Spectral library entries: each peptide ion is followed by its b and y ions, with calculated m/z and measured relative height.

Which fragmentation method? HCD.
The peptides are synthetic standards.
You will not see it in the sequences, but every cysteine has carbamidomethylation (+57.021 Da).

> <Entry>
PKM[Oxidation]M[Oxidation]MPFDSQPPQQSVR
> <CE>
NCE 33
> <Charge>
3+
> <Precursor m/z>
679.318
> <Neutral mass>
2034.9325
175.1190  53 y1; 226.1550  43 b2; 274.1874  9 y2; 326.1368  9 b5^2; 357.6983  173 y6^2; 361.2194  36 y3; 374.6632  9 b6^2; 406.2247  784 y7^2
448.1974  35 b7^2; 489.2780  55 y4; 505.7108  109 b8^2; 549.2269  55 b9^2; 613.2562  27 b10^2; 617.3365  54 y5; 651.2663  89 b5; 714.3893  441 y6
811.4421  999 y7; 895.3875  23 b7; 939.5007  24 y8; 1026.5327  36 y9; 1141.5596  30 y10; 1225.5050  54 b10

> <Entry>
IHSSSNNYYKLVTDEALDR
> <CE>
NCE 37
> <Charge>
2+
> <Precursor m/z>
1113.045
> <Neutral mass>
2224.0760
175.1190  669 y1; 251.1503  999 b2; 338.1823  246 b3; 403.2299  152 y3; 474.2671  312 y4; 603.3097  750 y5; 718.3366  102 y6; 740.3322  123 b7
819.3843  249 y7; 903.3955  95 b8; 918.4527  345 y8; 1031.5367  472 y9; 1159.6317  390 y10; 1322.6951  347 y11; 1485.7584  122 y12

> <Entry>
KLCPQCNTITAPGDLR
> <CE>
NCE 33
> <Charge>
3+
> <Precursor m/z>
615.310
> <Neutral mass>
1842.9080
175.1190  92 y1; 242.1863  53 b2; 279.1557  264 y5^2; 288.2030  598 y2; 314.1678  13 b5^2; 314.6743  12 y6^2; 394.1831  11 b6^2; 402.2169  264 b3
403.2299  54 y3; 451.2046  13 b7^2; 460.2514  59 y4; 501.7284  225 b8^2; 557.3042  611 y5; 608.7943  22 b10^2; 609.3008  26 y11^2; 627.3283  105 b5
628.3413  238 y6; 644.3129  7 b11^2; 673.3301  6 y12^2; 721.8564  8 y13^2; 729.3890  999 y7; 787.3589  57 b6; 842.4730  140 y8; 901.4019  70 b7
943.5208  22 y9; 1002.4495  135 b8; 1057.5636  9 y10; 1115.5336  25 b9; 1217.5942  10 y11; 1287.6184  5 b11

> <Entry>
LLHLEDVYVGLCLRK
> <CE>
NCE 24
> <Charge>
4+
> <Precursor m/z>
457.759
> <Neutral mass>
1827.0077
147.1128  16 y1; 227.1754  25 b2; 282.5057  27 y7^3; 288.6679  22 y4^2; 303.2139  9 y2; 303.6841  36 b5^2; 336.8601  132 y8^3; 345.2100  31 y5^2
361.1976  159 b6^2; 364.2343  66 b3; 369.8830  18 y9^3; 373.7207  525 y6^2; 408.2253  5 y10^3; 410.7318  41 b7^2; 416.2980  30 y3; 423.2549  770 y7^2
477.3184  27 b4; 488.9341  6 y12^3; 492.2635  22 b8^2; 504.7866  999 y8^2; 534.6205  108 y13^3; 541.7977  7 b9^2; 554.3208  91 y9^2; 561.3080  8 b14^3
570.3084  7 b10^2; 572.3151  331 y14^3; 576.3286  109 y4; 606.3610  39 b5; 611.8343  116 y10^2; 676.3556  23 y11^2; 689.4127  22 y5; 721.3879  423 b6
732.8976  60 y12^2; 746.4341  186 y6; 801.4271  4 y13^2; 820.4564  253 b7; 845.5026  21 y7; 983.5197  62 b8; 1008.5659  5 y8

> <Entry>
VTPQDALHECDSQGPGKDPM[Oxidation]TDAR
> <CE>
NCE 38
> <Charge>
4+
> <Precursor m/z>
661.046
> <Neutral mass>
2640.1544
175.1190  140 y1; 181.0951  61 y3^2; 201.1234  297 b2; 246.1561  999 y2; 353.6631  158 y6^2; 361.1830  68 y3; 411.1765  22 y7^2; 462.2307  62 y4
475.2240  28 y8^2; 503.7347  23 y9^2; 552.2611  84 y10^2; 580.7719  97 y11^2; 609.2661  53 y5; 677.2949  26 y18^3; 688.3171  85 y13^2; 706.3188  551 y6
745.8306  44 y14^2; 782.0024  42 y21^3; 814.3534  54 y22^3; 821.3458  137 y7; 890.3672  64 y16^2; 958.8967  47 y17^2; 1006.4622  44 y9; 1103.5150  60 y10
1108.4708  27 y20^2; 1160.5365  45 y11

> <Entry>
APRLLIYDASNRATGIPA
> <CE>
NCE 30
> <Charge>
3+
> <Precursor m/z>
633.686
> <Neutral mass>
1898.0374
169.0972  999 b2; 187.1077  583 y2; 325.1983  53 b3; 343.2032  245 y7^2; 471.7740  91 b8^2; 507.2926  44 b9^2; 551.3664  114 b5; 664.4504  270 b6
685.3992  477 y7; 685.8806  172 b12^2; 799.4421  285 y8; 800.4337  179 b15^2; 856.9758  136 b16^2; 886.4741  171 y9; 905.5021  238 b17^2; 942.5407  221 b8
957.5112  62 y10; 1072.5382  71 y11